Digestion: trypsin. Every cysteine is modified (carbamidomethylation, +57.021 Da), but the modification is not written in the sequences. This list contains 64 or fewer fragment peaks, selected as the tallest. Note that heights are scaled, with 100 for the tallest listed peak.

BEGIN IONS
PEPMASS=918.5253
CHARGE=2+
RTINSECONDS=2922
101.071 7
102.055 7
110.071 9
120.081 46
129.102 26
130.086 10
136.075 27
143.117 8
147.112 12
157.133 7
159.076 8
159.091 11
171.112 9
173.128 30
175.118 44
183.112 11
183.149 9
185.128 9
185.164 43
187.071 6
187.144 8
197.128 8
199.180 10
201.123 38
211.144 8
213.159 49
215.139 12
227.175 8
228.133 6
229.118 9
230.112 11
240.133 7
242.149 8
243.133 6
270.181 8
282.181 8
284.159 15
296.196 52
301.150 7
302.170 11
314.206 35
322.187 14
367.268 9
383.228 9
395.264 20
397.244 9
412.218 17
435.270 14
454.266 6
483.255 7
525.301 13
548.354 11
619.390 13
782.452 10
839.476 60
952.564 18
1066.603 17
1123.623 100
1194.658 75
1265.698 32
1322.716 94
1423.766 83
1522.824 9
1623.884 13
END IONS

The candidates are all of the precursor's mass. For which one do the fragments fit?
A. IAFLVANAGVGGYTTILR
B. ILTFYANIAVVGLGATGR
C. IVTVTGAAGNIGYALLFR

Option C, IVTVTGAAGNIGYALLFR. The matched b and y ions number 2 for A, 2 for B and 18 for C.

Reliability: 99%
Peak annotations: 120.08: imm(F) | 136.08: imm(Y) | 143.12: internal IG-CO | 157.13: internal AL-CO | 159.08: internal TG | 171.11: internal IG | 173.13: internal VT-CO | 175.12: y1 | 183.11: internal VT-H2O | 185.13: internal AL | 185.16: a2 | 199.18: internal LL-CO | 201.12: internal VT | 213.16: b2 | 227.18: internal LL | 228.13: internal NI | 230.11: internal TGA | 284.16: internal TVT-H2O | 296.20: b3-H2O | 301.15: internal TGAA | 302.17: internal TVT | 314.21: b3 | 322.19: y2 | 395.26: b4-H2O | 435.27: y3 | 548.35: y4 | 619.39: y5 | 782.45: y6 | 839.48: y7 | 952.56: y8 | 1066.60: y9 | 1123.62: y10 | 1194.66: y11 | 1265.70: y12 | 1322.72: y13 | 1423.77: y14 | 1522.82: y15 | 1623.88: y16